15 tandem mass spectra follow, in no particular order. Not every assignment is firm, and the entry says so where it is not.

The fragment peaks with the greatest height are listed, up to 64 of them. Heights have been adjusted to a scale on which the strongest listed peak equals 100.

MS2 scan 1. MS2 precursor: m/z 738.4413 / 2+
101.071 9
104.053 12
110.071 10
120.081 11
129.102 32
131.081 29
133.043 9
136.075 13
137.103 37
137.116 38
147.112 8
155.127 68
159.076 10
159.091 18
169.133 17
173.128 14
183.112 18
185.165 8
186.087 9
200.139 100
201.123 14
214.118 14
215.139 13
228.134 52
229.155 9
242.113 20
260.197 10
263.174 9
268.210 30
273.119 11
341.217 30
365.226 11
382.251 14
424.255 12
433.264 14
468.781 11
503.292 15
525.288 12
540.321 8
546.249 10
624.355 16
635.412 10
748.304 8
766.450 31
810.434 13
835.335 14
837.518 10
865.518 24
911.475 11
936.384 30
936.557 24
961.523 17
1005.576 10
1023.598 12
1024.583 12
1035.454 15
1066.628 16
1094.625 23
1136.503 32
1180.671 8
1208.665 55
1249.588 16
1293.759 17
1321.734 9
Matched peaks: y1 +K(+8.01) = 155.127; y2 +I = 268.210; y3 +N = 382.251; y5 +SA = 540.321; b5 = 635.412; b6 +M = 766.450; b7 +V = 865.518; b7^2 = 433.264; b8 +A = 936.557; b8^2 = 468.781; b10 +SA = 1094.625; b11 +N = 1208.665; y1-H2O = 137.116; y3-NH3 = 365.226; b2-NH3 = 263.174; b7-H2O^2 = 424.255; b9-H2O = 1005.576; b9-H2O^2 = 503.292; a7 = 837.518; a10 = 1066.628; a11 = 1180.671; internal SAN = 273.119; Imm-M = 104.053
Possible peptides:
#1 LR(+10.01)EILMVASANIK(+8.01) (0.99)
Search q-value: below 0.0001

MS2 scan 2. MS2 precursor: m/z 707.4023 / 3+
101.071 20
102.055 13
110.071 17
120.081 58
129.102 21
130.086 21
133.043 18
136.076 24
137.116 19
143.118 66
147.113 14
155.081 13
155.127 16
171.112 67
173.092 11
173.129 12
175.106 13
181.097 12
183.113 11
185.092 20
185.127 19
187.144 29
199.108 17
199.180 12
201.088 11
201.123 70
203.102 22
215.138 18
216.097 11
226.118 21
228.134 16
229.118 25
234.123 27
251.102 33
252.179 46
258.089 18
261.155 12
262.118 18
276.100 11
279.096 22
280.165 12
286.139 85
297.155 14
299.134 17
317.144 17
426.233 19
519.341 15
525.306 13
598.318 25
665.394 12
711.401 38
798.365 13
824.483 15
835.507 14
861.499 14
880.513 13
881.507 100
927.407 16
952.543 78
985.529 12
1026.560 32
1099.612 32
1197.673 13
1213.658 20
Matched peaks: y1 +K(+8.01) = 155.127; y2 +P = 252.179; y5 +PGL = 519.341; y9 = 985.529; y11 +VI = 1197.673; y16^2 = 861.499; b2 +GL = 171.112; b3 +D = 286.139; y1-H2O = 137.116; a2 = 143.118; internal PTVQ = 426.233; internal PTVQV = 525.306; Imm-Q = 101.071; Imm-H = 110.071
Possible peptides:
#1 GLDIPTVQVVINHNTPGLPK(+8.01) (0.90)
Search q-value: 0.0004

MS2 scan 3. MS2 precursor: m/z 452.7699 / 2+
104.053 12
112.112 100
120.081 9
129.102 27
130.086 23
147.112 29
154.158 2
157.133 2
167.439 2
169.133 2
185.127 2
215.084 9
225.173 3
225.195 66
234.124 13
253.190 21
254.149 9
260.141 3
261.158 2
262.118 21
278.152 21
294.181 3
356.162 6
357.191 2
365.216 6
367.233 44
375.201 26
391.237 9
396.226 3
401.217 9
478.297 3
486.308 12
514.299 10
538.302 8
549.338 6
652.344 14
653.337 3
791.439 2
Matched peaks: none
Possible peptides: not identified

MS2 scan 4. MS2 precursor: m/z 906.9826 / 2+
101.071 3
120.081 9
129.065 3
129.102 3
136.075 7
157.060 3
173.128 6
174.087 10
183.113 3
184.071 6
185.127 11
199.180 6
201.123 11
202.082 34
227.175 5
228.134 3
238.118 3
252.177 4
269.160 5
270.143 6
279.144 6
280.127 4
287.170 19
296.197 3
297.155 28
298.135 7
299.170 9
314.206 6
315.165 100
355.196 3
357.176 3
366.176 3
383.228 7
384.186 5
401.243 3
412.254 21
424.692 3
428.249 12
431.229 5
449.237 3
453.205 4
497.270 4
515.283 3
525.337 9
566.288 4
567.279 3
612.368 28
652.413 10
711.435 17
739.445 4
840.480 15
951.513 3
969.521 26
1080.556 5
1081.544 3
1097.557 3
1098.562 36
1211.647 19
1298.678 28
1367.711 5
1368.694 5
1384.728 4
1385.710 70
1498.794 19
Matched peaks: y1 +R(+10.01) = 185.127; y2 +N = 299.170; y3 +L = 412.254; y4 +I = 525.337; y5 +S = 612.368; y6 +V = 711.435; y7 +E = 840.480; y8 +E = 969.521; y9 +E = 1098.562; y10 +L = 1211.647; y11 +S = 1298.678; y12 +S = 1385.710; y13 +I = 1498.794; b2 +NS = 202.082; b3 +L = 315.165; b4 +I = 428.249; b5 +S = 515.283; y8-H2O = 951.513; y9-H2O = 1080.556; y9-NH3 = 1081.544; y12-H2O = 1367.711; y12-NH3 = 1368.694; b2-H2O = 184.071; b3-H2O = 297.155; b5-H2O = 497.270; a2 = 174.087; a3 = 287.170; internal SL-CO = 173.128; internal SL-H2O = 183.113; internal LI-CO = 199.180; internal SL = 201.123; internal LI = 227.175; internal LN = 228.134; internal SLI-H2O = 296.197; internal SLI = 314.206
Possible peptides:
#1 NSLISSLEEEVSILNR(+10.01) (0.99)
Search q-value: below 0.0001

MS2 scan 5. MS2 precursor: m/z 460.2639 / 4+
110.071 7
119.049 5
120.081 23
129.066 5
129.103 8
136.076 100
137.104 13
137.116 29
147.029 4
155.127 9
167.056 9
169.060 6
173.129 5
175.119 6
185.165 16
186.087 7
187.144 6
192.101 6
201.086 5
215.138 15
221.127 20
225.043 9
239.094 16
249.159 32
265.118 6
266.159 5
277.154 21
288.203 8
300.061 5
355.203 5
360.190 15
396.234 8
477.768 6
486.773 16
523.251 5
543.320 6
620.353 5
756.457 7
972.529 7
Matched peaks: y1 +K(+8.01) = 155.127; y3 +AE = 355.203; y5 +EK(+8.01) = 620.353; y6 +K(+8.01) = 756.457; y8 +TD = 972.529; y8^2 = 486.773; y9^2 +I = 543.320; b2 +YL = 277.154; y1-H2O = 137.116; y2-H2O = 266.159; y8-H2O^2 = 477.768; b4-H2O = 523.251; a2 = 249.159; internal TL-CO = 187.144; internal AE = 201.086; internal TL = 215.138; internal YT = 265.118; Imm-Y = 136.076
Possible peptides:
#1 YLYTLVITDK(+8.01)EK(+8.01)AEK(+8.01) (0.99)
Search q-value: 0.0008

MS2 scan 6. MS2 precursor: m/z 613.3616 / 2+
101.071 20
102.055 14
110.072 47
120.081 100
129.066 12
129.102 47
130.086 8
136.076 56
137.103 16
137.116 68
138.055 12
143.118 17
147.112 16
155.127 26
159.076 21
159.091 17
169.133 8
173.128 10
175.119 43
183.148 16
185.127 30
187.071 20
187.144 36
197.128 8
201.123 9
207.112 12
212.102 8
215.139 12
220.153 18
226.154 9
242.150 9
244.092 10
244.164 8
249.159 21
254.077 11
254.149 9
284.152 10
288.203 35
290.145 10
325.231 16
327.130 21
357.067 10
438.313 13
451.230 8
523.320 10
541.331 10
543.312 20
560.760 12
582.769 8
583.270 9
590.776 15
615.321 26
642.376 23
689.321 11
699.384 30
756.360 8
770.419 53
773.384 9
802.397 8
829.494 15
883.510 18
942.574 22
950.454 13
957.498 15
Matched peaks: y1 +K(+8.01) = 155.127; y3 +GL = 325.231; y4 +L = 438.313; y7 +DYI = 829.494; y8 +L = 942.574; b2 +M(+15.99)K(+8.01) = 284.152; y1-H2O = 137.116; b2-CH4SO = 220.153; Imm-Y = 136.076
Possible peptides:
#1 M(+15.99)K(+8.01)LDYILGLK(+8.01) (0.55)

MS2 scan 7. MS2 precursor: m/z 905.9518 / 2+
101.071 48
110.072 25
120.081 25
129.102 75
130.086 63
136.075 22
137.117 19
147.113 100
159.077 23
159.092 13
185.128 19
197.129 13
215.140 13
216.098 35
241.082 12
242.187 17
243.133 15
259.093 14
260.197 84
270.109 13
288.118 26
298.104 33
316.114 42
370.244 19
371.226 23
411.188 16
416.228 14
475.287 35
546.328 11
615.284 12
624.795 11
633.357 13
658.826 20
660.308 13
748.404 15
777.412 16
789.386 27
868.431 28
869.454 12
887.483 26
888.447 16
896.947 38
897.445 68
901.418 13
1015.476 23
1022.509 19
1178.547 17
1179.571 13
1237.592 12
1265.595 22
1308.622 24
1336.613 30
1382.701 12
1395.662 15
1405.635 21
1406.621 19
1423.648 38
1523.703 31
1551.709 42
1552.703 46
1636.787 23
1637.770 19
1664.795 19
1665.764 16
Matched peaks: y1 +K = 147.113; y2 +L = 260.197; y4 +SQ = 475.287; y5 +A = 546.328; y6 +S = 633.357; y9 +PEY = 1022.509; y12 +GFR = 1382.701; y13^2 +L = 748.404; b2 +EE(+57.02) = 316.114; b6 = 789.386; b8 +PE = 1015.476; b9 +Y = 1178.547; b10 +S = 1265.595; b11 +A = 1336.613; b12 +S = 1423.648; b13 +Q = 1551.709; b14 +L = 1664.795; y1-H2O = 129.102; y1-NH3 = 130.086; y2-H2O = 242.187; y3-H2O = 370.244; y3-NH3 = 371.226; b2-H2O = 298.104; b3-H2O = 411.188; b5-H2O = 615.284; b7-H2O = 868.431; b11-NH3^2 = 660.308; b12-H2O = 1405.635; b12-NH3 = 1406.621; a2 = 288.118; a10 = 1237.592; a11 = 1308.622; a13 = 1523.703; a14 = 1636.787; parent-H2O^2 = 896.947; parent-NH3^2 = 897.445; internal SA = 159.077; internal SQ = 216.098; Imm-Q = 101.071; Imm-F = 120.081; Imm-Y = 136.075; b13 M+1 = 1552.703
Possible peptides:
#1 EE(+57.02)LGFRPEYSASQLK (0.50)
#2 E(+57.02)ELGFRPEYSASQLK (0.25)
The peaks do not settle the modification site.

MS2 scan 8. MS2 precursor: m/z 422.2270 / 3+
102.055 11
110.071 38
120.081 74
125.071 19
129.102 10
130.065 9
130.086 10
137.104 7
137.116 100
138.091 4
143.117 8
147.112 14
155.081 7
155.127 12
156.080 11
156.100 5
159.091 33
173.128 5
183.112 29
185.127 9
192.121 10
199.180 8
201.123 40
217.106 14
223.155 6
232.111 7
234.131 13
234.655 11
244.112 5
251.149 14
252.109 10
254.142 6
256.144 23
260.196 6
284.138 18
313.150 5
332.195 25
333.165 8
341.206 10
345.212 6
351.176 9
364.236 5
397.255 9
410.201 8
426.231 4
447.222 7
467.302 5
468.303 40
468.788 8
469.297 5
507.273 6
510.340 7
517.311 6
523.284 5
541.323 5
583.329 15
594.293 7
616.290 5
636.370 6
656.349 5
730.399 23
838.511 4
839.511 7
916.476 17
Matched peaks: y1 +K(+8.01) = 155.127; y3 +FR(+10.01) = 468.303; y3^2 = 234.655; y4 +D = 583.329; y5 +F = 730.399; y6 +W = 916.476; y7^2 +P = 507.273; y1-H2O = 137.116; b2-H2O = 234.131; b5-NH3^2 = 333.165; Imm-F = 120.081; Imm-W = 159.091
Possible peptides:
#1 DK(+8.01)PWFDFR(+10.01)K(+8.01) (0.99)
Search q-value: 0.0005

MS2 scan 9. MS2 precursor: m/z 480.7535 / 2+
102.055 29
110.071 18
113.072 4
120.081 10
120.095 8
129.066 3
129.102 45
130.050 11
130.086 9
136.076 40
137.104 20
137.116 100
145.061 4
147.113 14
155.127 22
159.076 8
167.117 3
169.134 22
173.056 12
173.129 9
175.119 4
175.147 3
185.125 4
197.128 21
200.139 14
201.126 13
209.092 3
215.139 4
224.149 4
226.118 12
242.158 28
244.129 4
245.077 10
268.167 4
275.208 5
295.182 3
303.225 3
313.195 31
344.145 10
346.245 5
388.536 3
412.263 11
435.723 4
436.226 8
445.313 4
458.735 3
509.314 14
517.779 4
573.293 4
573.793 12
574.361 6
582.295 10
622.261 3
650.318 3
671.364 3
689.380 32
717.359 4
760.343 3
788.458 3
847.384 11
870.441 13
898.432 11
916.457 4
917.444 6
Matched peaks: y1 +K = 147.113; y2 +K = 275.208; y3 +A = 346.245; y4 +V = 445.313; y5 +E = 574.361; y6 +D = 689.380; y7 +V = 788.458; b2 +DG = 173.056; y1-H2O = 129.102; y1-NH3 = 130.086; a2 = 145.061; a3 = 244.129; Imm-E = 102.055
Possible peptides:
#1 DGVDEVAKK (0.90)
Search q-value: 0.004

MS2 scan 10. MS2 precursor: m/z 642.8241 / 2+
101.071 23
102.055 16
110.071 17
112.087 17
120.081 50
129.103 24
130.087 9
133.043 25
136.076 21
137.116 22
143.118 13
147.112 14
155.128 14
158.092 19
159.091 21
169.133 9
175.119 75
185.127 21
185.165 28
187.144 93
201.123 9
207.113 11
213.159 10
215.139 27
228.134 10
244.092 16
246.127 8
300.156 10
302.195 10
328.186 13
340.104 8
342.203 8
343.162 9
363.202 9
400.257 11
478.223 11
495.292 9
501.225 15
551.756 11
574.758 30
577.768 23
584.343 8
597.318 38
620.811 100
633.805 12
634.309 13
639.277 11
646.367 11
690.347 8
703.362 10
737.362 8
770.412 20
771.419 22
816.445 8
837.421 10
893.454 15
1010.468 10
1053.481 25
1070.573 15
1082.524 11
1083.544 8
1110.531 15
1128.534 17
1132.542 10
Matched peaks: none
Possible peptides: none found

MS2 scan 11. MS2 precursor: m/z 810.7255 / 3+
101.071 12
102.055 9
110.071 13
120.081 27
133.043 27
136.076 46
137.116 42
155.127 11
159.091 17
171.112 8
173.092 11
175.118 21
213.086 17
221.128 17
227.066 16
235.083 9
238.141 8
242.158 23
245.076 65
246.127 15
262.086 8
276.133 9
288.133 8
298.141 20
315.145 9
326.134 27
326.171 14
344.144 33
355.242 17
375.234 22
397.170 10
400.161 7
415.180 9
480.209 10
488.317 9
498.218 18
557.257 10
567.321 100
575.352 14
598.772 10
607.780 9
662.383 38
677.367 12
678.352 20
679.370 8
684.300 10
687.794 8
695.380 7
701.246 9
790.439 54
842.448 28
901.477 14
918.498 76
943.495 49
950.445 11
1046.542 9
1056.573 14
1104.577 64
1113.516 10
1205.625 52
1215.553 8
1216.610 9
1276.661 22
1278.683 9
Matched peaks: y1 +K(+8.01) = 155.127; y2 +S = 242.158; y3 +L = 355.242; y5 +PD = 567.321; y6 +Q = 695.380; y7 +F = 842.448; y8 +T = 943.495; y9 +I = 1056.573; y10 +C(+57.02) = 1216.610; b8 = 950.445; b9 +Y = 1113.516; b9^2 = 557.257; b10^2 +T = 607.780; b11^2 +C(+57.02) = 687.794; y1-H2O = 137.116; y6-H2O = 677.367; y6-NH3 = 678.352; b10-H2O^2 = 598.772; internal PDL = 326.171; internal HFD = 400.161; Imm-Q = 101.071; Imm-E = 102.055; Imm-H = 110.071; Imm-F = 120.081; Imm-C(cam) = 133.043; Imm-Y = 136.076
Possible peptides:
#1 IK(+8.01)HFDGEDYTC(+57.02)ITFQPDLSK(+8.01) (0.99)
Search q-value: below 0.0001

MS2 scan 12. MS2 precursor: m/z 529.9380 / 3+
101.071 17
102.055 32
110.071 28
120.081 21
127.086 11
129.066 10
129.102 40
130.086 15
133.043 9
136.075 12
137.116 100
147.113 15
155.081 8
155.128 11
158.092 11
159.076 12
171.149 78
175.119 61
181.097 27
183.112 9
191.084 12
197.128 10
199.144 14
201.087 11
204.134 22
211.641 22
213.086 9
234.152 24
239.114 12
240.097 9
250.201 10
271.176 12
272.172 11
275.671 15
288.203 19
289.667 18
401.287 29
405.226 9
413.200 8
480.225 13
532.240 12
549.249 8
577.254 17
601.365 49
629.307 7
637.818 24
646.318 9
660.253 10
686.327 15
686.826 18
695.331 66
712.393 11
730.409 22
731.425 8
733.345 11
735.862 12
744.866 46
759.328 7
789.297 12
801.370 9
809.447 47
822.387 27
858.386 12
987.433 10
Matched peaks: y1 +R = 175.119; y2 +I = 288.203; y3 +I = 401.287; y5 +AE = 601.365; y6 +E = 730.409; y10^2 = 637.818; y11^2 +D = 695.331; y12^2 +V = 744.866; b2 +VV = 199.144; b7 = 858.386; b8 +E = 987.433; y1-NH3 = 158.092; y2-NH3 = 271.176; y6-H2O = 712.393; y10-NH3^2 = 629.307; y11-H2O^2 = 686.327; y11-NH3^2 = 686.826; y12-H2O^2 = 735.862; a2 = 171.149; internal EA = 201.087; Imm-E = 102.055
Possible peptides:
#1 VVDRDSE(+57.02)EAEIIR (0.35)
#2 VVDRD(+57.02)SEEAEIIR (0.35)
The peaks do not settle the modification site.

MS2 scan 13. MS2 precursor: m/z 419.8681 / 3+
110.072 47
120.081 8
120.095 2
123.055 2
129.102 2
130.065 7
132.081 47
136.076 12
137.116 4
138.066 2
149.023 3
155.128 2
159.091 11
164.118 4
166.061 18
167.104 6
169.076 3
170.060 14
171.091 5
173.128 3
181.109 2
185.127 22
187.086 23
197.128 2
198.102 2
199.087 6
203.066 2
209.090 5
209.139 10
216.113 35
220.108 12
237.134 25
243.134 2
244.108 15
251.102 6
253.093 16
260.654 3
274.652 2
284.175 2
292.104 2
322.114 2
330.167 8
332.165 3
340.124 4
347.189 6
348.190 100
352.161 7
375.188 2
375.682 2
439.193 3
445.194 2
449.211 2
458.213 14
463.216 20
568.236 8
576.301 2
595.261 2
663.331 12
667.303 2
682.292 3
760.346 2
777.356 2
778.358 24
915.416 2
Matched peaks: y1 +R(+10.01) = 185.127; y2 +Y = 348.190; y3 +D = 463.216; y4 +I = 576.301; y5 +S = 663.331; y5^2 = 332.165; y6 +D = 778.358; y7 +H = 915.416; y7^2 = 458.213; b2 +GW = 244.108; b5 +VHD = 595.261; b6 +S = 682.292; y6-H2O = 760.346; y7-H2O^2 = 449.211; a2 = 216.113; internal DS = 203.066; internal VH-CO = 209.139; internal VH = 237.134; internal HD = 253.093; internal HDS-H2O = 322.114; internal HDS = 340.124; internal VHD = 352.161; internal VHDS = 439.193; Imm-H = 110.072; Imm-Y = 136.076; Imm-W = 159.091
Possible peptides:
#1 GWVHDSIDYR(+10.01) (0.99)
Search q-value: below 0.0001

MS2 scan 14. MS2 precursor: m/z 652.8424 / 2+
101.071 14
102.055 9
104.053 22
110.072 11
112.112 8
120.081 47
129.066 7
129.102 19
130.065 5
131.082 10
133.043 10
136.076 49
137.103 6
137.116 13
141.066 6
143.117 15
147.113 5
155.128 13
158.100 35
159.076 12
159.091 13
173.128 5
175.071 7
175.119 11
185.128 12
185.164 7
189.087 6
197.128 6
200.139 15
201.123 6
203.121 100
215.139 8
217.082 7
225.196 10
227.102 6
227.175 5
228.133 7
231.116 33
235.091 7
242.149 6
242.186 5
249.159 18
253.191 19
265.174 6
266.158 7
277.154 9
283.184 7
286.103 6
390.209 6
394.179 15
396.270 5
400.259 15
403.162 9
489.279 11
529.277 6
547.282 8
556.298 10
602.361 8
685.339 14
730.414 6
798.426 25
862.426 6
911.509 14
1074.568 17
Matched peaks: y1 +K(+8.01) = 155.128; y2 +Q = 283.184; y3 +L = 396.270; y4 +C(+57.02) = 556.298; y5 +E = 685.339; y6 +L = 798.426; y7 +L = 911.509; y8 +Y = 1074.568; b2 +MV = 231.116; b3 +Y = 394.179; y1-H2O = 137.116; y2-H2O = 265.174; y2-NH3 = 266.158; y8-NH3^2 = 529.277; a2 = 203.121; internal LEC(+57.02) = 403.162; Imm-Q = 101.071; Imm-E = 102.055; Imm-M = 104.053; Imm-C(cam) = 133.043; Imm-Y = 136.076
Possible peptides:
#1 MVYLLEC(+57.02)LQK(+8.01) (0.99)
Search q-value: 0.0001

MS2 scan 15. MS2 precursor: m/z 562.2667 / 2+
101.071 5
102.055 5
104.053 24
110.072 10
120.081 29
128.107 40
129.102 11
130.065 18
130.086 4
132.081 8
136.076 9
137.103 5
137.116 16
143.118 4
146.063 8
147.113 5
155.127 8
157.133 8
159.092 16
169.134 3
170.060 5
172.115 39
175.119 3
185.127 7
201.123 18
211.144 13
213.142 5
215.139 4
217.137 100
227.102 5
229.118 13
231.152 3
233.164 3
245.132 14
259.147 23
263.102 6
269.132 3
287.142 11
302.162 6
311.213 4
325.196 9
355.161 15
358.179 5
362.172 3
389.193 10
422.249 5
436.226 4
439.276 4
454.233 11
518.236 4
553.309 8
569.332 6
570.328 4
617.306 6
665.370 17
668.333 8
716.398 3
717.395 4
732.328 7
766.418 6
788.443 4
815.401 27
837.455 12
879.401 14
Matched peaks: y1 +K(+8.01) = 155.127; y2 +M(+15.99) = 302.162; y3 +S = 389.193; y4 +E = 518.236; y5 +V = 617.306; y6 +D = 732.328; y7 +F = 879.401; b2 +MI = 245.132; y1-H2O = 137.116; y3-CH4SO = 325.196; y5-CH4SO = 553.309; y6-CH4SO = 668.333; y7-CH4SO = 815.401; a2 = 217.137; internal FDV = 362.172; Imm-E = 102.055; Imm-M = 104.053; Imm-F = 120.081
Possible peptides:
#1 MIFDVESM(+15.99)K(+8.01) (0.95)
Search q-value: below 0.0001

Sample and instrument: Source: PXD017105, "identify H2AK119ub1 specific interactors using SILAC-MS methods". Sample: Homo sapiens. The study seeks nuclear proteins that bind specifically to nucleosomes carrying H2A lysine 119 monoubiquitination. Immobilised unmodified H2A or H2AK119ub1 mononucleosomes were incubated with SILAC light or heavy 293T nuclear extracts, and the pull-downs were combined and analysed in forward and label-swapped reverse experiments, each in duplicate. SILAC-labelled 293T nuclear extract; pull-down with biotinylated H2A or H2AK119ub1 mononucleosomes on streptavidin beads; light and heavy eluates combined, in-gel digested; nano-LC-MS/MS on Easy nLC 1000 with Q Exactive. Recorded for this sample: strain: HEK293T; material: nuclear extract pull-down; extract: mononucleosome pull-down, in-gel digest; bait: H2AK119ub1 mononucleosome and unmodified H2A mononucleosome mixed. Digestion was done with trypsin. Which instrument and fragmentation? Q Exactive and HCD.